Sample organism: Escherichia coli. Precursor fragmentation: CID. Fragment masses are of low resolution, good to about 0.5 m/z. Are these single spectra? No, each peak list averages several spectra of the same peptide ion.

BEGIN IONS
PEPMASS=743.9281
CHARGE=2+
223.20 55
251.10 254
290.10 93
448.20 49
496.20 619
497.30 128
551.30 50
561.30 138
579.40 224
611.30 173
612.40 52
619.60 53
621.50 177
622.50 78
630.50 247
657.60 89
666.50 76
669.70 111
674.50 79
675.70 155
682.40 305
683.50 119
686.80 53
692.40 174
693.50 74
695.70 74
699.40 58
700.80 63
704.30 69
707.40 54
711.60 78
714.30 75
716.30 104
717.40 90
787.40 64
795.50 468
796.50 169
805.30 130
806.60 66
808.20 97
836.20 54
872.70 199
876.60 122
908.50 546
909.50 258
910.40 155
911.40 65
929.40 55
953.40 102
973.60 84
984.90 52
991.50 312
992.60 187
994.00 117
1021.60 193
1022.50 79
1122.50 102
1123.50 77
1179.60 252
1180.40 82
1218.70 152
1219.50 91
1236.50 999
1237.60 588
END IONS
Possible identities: {"HLGGTIILADAHIR": "99%"}
PTMs: none
Matched intensity: 76%
Bonds covered: 10 of 13
Order not shown by the fragments: A11-R14
Peaks accounted for: 1236.50 [y12], 496.20 [y4], 1237.60 [y12 iso1], 908.50 [y8], 795.50 [y7], 991.50 [b10], 682.40 [y6], 909.50 [y8 iso1], 251.10 [b2], 1179.60 [y11], 579.40 [b6], 1021.60 [y9], 992.60 [b10 iso1], 692.40 [b7], 611.30 [y5], 796.50 [y7 iso1], 675.70 [y13(2+)], 1218.70 [y12-H2O], 561.30 [b6-H2O], 805.30 [b8], 497.30 [y4 iso1], 876.60 [b9], 683.50 [y6 iso1], 1122.50 [y10], 290.10 [b3-H2O], 1219.50 [y12-H2O iso1], 973.60 [b10-H2O], 1180.40 [y11 iso1], 674.50 [b7-H2O], 1022.50 [y9 iso1], 1123.50 [y10 iso1], 666.50 [y13-H2O(2+)], 693.50 [b7 iso1], 787.40 [b8-H2O], 223.20 [a2], 612.40 [y5 iso1], 551.30 [a6], 448.20 [b5-H2O]